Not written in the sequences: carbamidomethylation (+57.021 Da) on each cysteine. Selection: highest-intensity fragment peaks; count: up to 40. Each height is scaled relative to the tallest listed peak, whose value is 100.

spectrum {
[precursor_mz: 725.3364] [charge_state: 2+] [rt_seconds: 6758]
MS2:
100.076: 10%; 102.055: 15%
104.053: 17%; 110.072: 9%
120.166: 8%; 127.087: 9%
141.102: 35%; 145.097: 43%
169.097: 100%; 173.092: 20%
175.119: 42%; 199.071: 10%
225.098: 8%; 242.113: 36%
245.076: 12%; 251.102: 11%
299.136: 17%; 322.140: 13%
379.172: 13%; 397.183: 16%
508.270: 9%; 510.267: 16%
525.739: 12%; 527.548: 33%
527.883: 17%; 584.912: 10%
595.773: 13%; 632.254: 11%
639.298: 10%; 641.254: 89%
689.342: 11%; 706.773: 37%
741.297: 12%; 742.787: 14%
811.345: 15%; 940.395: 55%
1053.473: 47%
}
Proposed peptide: ATSHIEYETENR, probability 99%
Modified residues: none; Calculated mass: 1448.6532 Da; Error: +3.5 ppm; Matched intensity: 41%; Protein's organism: Helicobacter pylori; Precursor neutral mass: 1448.658 Da; Residues the ladder does not order: A1-T2, Y7-N11
Ion assignments: 102.055 -> immonium E, 110.072 -> immonium H, 145.097 -> a2, 173.092 -> b2, 175.119 -> y1, 242.113 -> b3-H2O, 379.172 -> b4-H2O, 397.183 -> b4, 510.267 -> b5, 595.773 -> y9++, 639.298 -> b6, 811.345 -> y6, 940.395 -> y7, 1053.473 -> y8

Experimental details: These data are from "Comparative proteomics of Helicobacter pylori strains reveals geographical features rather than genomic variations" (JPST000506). Sample details: organism: Helicobacter pylori. Proteolytic enzyme: trypsin.